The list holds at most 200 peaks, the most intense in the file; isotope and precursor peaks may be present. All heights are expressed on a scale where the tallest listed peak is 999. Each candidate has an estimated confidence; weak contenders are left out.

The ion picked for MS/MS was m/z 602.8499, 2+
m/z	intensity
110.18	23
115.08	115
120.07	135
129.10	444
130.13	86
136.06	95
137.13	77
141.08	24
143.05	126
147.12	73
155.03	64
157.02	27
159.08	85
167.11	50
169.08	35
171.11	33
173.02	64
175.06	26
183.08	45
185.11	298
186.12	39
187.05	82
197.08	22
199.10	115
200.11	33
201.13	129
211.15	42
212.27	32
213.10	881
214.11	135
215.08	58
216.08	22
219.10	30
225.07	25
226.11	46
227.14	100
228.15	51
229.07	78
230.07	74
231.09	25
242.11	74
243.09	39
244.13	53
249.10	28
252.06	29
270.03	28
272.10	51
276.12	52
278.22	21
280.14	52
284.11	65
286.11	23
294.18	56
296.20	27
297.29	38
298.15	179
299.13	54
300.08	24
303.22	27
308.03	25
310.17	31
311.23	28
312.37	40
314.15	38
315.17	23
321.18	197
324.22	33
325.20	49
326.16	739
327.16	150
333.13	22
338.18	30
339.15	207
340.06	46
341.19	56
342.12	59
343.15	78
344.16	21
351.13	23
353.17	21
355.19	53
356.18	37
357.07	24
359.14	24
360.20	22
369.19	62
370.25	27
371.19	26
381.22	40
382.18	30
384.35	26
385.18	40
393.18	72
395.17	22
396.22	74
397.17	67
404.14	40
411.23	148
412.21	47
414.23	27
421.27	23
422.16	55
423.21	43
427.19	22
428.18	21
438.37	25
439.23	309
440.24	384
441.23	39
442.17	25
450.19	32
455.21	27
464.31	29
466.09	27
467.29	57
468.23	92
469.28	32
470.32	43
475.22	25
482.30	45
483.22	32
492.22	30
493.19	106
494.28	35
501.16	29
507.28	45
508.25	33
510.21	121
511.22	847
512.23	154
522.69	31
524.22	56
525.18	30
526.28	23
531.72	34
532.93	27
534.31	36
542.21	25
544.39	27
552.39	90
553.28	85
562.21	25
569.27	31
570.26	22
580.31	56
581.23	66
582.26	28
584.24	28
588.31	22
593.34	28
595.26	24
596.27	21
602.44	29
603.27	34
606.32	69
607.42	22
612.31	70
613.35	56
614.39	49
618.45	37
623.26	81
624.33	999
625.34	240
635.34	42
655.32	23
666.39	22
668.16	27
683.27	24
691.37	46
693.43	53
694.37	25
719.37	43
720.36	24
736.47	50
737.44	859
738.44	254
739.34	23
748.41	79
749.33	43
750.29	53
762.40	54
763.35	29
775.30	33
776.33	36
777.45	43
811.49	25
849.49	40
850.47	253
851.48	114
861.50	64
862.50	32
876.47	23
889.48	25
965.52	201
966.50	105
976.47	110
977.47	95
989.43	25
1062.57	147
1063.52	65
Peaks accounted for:
- 185.11: y1
- 242.11: y2
- 339.15: y3
- 440.24: y4
- 511.22: y5
- 624.33: y6
- 737.44: y7
- 850.47: y8
- 965.52: y9
- 1062.57: y10
- 143.05: b2
- 355.19: b4
- 468.23: b5
- 321.18: y3-H2O
- 493.19: y5-H2O
- 450.19: b5-H2O
- 115.08: a2
- 441.23: y4 M+1
- 469.28: b5 M+1
- 512.23: y5 M+1
- 625.34: y6 M+1
- 738.44: y7 M+1
- 851.48: y8 M+1
- 966.50: y9 M+1
- 1063.52: y10 M+1
Interpretation: AAPDILIATPGR[+10.0083] - almost certain
Mods: a heavy SILAC label on R12; Elemental formula: C47[13C]6H91N11[15N]4O16; Calculated mass: 1203.6851 Da; Precursor mass error: +0.1 ppm; Backbone bonds with an ion: 10 of 11; Species: Homo sapiens; Measured neutral mass: 1203.685 Da; Order taken from the database: none

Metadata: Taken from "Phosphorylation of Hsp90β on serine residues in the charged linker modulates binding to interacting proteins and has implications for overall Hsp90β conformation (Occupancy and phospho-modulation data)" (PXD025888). Taxon: Homo sapiens. Which instrument? Orbitrap Fusion. Fragment tolerance: 0.5 m/z.